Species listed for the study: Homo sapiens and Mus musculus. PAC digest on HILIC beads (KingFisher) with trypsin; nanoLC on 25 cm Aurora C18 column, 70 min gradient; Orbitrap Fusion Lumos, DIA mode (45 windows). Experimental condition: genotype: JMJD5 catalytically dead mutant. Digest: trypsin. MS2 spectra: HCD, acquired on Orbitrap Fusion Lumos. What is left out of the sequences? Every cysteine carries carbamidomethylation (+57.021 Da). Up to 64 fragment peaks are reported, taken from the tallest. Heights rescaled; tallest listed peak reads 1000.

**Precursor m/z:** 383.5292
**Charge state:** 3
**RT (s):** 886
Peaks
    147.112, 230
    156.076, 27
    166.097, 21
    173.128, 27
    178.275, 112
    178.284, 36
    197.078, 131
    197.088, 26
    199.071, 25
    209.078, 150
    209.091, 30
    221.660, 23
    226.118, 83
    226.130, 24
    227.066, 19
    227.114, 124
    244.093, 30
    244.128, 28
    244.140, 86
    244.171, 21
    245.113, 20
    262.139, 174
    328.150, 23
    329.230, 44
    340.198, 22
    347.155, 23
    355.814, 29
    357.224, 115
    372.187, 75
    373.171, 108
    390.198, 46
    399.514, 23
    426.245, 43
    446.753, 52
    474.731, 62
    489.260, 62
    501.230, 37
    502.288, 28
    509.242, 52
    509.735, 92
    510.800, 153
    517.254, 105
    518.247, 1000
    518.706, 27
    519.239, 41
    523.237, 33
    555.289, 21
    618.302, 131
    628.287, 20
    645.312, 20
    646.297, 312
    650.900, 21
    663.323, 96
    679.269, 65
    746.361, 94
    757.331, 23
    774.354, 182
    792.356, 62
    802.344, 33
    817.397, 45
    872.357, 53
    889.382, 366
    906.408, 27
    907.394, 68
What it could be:
  LSRLCEQDK 99%
Modified residues: only the fixed ones | Calculated monoisotopic mass: 1147.5656 Da | Error: +0.2 ppm | Bonds covered: 8 of 8 | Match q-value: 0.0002 | Order not fixed by the main ion series: none
Assigned peaks:
147.112,y1+
262.139,y2+
390.198,y3+
519.239,y4+
679.269,y5+
792.356,y6+
474.731,y7++
518.247,y8++
357.224,b3+
244.128,y2-H2O+
245.113,y2-NH3+
372.187,y3-H2O+
373.171,y3-NH3+
501.230,y4-H2O+
509.242,y8-H2O++
509.735,y8-NH3++
340.198,b3-NH3+
173.128,a2+
329.230,a3+
226.130,int. SR-H2O
244.093,int. QD
244.140,int. SR
517.254,int. SRLC